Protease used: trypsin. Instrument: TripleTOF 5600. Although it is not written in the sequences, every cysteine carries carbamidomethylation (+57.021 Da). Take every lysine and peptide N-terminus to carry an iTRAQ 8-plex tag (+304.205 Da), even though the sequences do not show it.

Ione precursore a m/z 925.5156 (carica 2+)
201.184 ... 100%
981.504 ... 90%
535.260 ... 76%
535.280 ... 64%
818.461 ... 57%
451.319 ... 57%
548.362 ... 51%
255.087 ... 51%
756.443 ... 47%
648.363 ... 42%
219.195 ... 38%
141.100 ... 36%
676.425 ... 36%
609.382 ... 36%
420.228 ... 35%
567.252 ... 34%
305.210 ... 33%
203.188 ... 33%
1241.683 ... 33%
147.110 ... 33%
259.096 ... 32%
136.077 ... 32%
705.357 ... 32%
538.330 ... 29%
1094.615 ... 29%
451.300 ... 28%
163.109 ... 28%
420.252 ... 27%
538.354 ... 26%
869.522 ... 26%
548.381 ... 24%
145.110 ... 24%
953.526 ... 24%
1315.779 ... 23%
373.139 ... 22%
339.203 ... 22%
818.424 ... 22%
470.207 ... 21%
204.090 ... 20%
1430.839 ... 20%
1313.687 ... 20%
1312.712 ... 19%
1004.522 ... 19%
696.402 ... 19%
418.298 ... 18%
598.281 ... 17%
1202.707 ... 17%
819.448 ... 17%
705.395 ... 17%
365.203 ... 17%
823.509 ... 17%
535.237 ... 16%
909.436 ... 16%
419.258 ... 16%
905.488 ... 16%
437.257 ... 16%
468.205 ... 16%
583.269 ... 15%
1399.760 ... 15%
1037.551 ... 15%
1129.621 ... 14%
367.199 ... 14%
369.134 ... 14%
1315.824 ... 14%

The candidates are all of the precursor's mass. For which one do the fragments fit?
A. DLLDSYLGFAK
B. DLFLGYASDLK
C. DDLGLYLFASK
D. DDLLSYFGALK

DDLGLYLFASK, candidate C. Matched b and y ions per candidate: 3 for A, 4 for B, 15 for C and 7 for D.

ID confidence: 99%
Matched peaks: 981.504 b(6); 535.260 b(2); 818.461 b(5); 451.319 y(1); 756.443 y(4); 648.363 b(3); 609.382 y(3); 1241.683 b(8); 136.077 Imm-Y; 1094.615 b(7); 538.354 y(2); 953.526 a(6); 1315.779 y(9); 1430.839 y(10); 1312.712 b(9); 1202.707 y(8); 1399.760 b(10)